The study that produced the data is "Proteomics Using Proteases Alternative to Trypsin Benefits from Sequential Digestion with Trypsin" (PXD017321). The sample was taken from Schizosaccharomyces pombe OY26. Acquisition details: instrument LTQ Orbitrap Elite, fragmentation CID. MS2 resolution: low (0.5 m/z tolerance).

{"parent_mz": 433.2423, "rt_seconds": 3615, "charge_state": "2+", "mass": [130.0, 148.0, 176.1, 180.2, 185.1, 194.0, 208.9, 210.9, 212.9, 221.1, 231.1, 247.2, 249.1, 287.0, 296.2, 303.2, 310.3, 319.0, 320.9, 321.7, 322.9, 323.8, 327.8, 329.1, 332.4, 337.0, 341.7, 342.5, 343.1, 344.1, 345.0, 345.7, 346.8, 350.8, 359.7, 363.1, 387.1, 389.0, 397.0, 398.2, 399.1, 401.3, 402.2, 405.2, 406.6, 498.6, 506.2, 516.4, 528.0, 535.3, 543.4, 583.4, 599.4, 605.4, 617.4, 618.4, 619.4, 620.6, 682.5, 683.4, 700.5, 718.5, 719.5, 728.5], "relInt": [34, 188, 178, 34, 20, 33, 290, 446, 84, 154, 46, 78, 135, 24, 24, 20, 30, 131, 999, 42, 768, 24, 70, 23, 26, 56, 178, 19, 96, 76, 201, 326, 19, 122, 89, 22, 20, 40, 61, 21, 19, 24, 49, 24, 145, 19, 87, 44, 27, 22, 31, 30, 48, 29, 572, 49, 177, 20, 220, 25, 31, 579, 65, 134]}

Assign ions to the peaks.
y1 +E 148.0 | y2 +V 247.2 | y4 +RI 516.4 | y5 +T 617.4 | y6 +T 718.5 | b2 +FT 249.1 | b4 +TR 506.2 | b5 +I 619.4 | y5-H2O 599.4 | b2-H2O 231.1 | a2 221.1 | y6-H2O²⁺ or b6-H2O²⁺ 350.8 | y6²⁺ or b6²⁺ 359.7 | y5 iso1 618.4 | y6 iso1 719.5

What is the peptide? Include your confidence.
FTTRIVE
P(correct): 99%
Could also be: none close

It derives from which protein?
Heat shock protein homolog C338.06c (SPCC338.06c, O74984), residues 131 to 137.

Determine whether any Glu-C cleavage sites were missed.
Missed sites: 0.

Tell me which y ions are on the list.
y1, y2, y4, y5 and y6.